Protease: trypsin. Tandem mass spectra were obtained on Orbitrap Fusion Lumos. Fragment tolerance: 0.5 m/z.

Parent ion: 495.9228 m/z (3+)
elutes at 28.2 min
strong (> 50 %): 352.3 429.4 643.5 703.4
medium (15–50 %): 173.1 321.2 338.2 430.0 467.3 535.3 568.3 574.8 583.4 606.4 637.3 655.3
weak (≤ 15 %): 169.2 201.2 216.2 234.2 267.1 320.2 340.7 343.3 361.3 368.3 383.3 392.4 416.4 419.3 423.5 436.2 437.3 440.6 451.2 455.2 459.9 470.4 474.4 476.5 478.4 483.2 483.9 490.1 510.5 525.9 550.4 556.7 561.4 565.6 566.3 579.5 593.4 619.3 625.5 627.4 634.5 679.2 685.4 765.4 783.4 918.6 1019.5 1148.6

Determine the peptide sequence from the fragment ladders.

With m/z 495.9228 and charge 3+, the precursor has a neutral mass of 1484.747 Da.

y-ion ladder, read starting at the C-terminus, from H2O plus a proton (19.018):
y2 234.2: +215.2 = a gap that could be K/Q + S, or N + T
y3 321.2: +87.0 = S
y4 436.2: +115.0 = D
y5 535.3: +99.1 = V
y6 606.4: +71.1 = A
y7 703.4: +97.0 = P
y9 918.6: +215.2 = a gap that could be K/Q + S, or N + T
y10 1019.5: +100.9 = T
y11 1148.6: +129.1 = E
From the last y ion to the whole peptide (MH+): 337.2 = residues not identified by this step

For the b series, read from the N-terminus and start from a proton (1.007):
b2 201.2: +200.2 = a gap that could be A + E, or L/I + S, or T + V
b3 338.2: +137.0 = H
b4 467.3: +129.1 = E
b5 568.3: +101.0 = T
b6 655.3: +87.0 = S
b7 783.4: +128.1 = K/Q

These singly charged ions give only part of the sequence: [200.2 Da]HETS(K/Q)PAVDS[215.2 Da].

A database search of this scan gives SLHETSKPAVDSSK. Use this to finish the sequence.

Gap 200.2 -> SL (200.116)
Gap 215.2 -> SK (215.127)
Its calculated mass is 1484.747 Da, and the precursor gives 1484.747.

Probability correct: 99%
Explained peaks: 234.2 [y2]; 321.2 [y3]; 436.2 [y4]; 535.3 [y5]; 606.4 [y6]; 703.4 [y7]; 352.3 [y7^2]; 416.4 [y8^2]; 918.6 [y9]; 459.9 [y9^2]; 1019.5 [y10]; 510.5 [y10^2]; 1148.6 [y11]; 643.5 [y12^2]; 429.4 [y12^3]; 201.2 [b2]; 338.2 [b3]; 467.3 [b4]; 568.3 [b5]; 655.3 [b6]; 783.4 [b7]; 392.4 [b7^2]; 525.9 [b10^2]; 583.4 [b11^2]; 216.2 [y2-18]; 419.3 [y4-17]; 685.4 [y7-18]; 634.5 [y12-18^2]; 320.2 [b3-18]; 550.4 [b5-18]; 637.3 [b6-18]; 765.4 [b7-18]; 173.1 [a2]; 566.3 [y11-17^2 or y11-18^2]; 490.1 [precursor-18^3]; 437.3 [y4 M+1]